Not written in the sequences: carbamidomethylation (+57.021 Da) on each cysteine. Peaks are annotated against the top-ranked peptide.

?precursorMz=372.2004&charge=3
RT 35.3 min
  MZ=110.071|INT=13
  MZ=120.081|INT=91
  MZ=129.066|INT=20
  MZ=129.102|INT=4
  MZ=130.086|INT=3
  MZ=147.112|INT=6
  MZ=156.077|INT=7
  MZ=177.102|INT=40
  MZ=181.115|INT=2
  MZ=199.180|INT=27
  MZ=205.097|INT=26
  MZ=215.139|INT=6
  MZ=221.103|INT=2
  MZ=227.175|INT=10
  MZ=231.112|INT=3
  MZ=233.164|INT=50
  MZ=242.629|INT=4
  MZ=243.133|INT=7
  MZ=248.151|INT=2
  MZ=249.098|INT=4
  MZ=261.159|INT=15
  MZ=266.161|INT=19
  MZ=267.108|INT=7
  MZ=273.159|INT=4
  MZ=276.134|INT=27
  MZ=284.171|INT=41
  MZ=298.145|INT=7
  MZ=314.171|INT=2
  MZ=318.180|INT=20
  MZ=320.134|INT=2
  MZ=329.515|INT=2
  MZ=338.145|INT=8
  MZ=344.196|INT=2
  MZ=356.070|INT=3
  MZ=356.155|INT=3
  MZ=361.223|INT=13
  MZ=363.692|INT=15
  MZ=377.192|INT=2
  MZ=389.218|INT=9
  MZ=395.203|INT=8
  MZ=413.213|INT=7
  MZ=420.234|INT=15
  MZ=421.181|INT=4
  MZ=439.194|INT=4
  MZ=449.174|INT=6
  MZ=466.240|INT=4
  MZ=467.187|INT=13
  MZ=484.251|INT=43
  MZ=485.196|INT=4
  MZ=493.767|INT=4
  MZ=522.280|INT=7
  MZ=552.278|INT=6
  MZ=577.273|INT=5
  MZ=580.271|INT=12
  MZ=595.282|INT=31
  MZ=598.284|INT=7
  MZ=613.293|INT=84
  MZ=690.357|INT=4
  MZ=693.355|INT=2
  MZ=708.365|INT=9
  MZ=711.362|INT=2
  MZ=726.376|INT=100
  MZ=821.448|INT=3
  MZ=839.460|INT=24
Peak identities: y6 726.376, imm. F 120.081, y5 613.293, internal-FI-28 233.164, y4 484.251, y2 284.171, internal-GF-28 177.102, y5-18 595.282, b3 276.134, internal-II-28 199.180, internal-GF 205.097, y7 839.460, internal-GFI 318.180, b2 129.066, y2-18 266.161, y6(2+) 363.692, internal-FI 261.159, y7(2+) 420.234, imm. H 110.071, internal-EAEH 467.187, a4 361.223, internal-II 227.175, y6-18 708.365, b4 389.218, y3-18 395.203, internal-AEH 338.145, y3 413.213, internal-IE 243.133, internal-EH 267.108, y9(2+) 522.280, y5-18(2+) 298.145, y1 147.112, internal-IE-28 215.139, y1-18 129.102, y4(2+) 242.629, internal-EH-18 249.098, y4-18 466.240, y8(2+) 493.767, y1-17 130.086, y7-18 821.448, internal-AEH-18 320.134, internal-IEA 314.171, y8(3+) 329.515
Proposed peptides:
1. AGFIIEAEHK (99%)
Modified residues: none | Monoisotopic mass: 1113.5819 Da | Backbone bonds with an ion: 9 of 9 | Taxon: Homo sapiens | Residues whose order the peaks leave open: none

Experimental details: Material from Homo sapiens was analysed. Digestion enzyme: trypsin. Fragmentation | HCD.